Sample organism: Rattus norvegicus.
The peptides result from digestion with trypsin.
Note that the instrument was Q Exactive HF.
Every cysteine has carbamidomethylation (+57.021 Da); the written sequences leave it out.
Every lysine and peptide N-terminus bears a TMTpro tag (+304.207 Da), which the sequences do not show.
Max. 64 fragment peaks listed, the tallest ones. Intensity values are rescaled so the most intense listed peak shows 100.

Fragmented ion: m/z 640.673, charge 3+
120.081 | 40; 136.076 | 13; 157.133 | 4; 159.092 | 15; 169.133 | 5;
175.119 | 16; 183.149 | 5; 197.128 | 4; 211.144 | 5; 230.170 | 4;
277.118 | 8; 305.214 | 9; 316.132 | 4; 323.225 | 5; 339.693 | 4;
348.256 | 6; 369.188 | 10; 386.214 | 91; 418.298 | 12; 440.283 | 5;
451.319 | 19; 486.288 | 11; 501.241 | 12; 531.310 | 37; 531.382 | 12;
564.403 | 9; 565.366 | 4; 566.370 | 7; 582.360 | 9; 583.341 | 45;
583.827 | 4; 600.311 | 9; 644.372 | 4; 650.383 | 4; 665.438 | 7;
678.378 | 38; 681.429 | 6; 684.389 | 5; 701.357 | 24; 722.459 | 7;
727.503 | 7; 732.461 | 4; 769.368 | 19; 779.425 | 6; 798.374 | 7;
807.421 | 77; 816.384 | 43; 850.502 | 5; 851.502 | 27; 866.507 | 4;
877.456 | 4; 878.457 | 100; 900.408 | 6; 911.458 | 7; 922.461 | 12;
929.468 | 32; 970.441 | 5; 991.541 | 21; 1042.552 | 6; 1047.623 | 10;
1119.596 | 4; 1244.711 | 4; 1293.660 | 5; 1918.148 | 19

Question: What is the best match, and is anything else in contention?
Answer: PEFEAILDTVDPNR
Certainty: 99%

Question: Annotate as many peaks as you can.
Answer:
175.12,y(1)
386.21,y(3)
501.24,y(4)
600.31,y(5)
701.36,y(6)
816.38,y(7)
929.47,y(8)
1042.55,y(9)
531.31,b(2)
678.38,b(3)
807.42,b(4)
878.46,b(5)
991.54,b(6)
369.19,y(3)-NH3
798.37,y(7)-H2O
911.46,y(8)-H2O
650.38,a(3)
779.43,a(4)
277.12,int(EF)
120.08,Imm-F
305.21,tag ion

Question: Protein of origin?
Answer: Spectrin alpha chain, non-erythrocytic 1 (Sptan1, P16086), residues 2369 to 2382 (other genes whose proteins hold it: 2).

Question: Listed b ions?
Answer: b2, b3, b4, b5 and b6.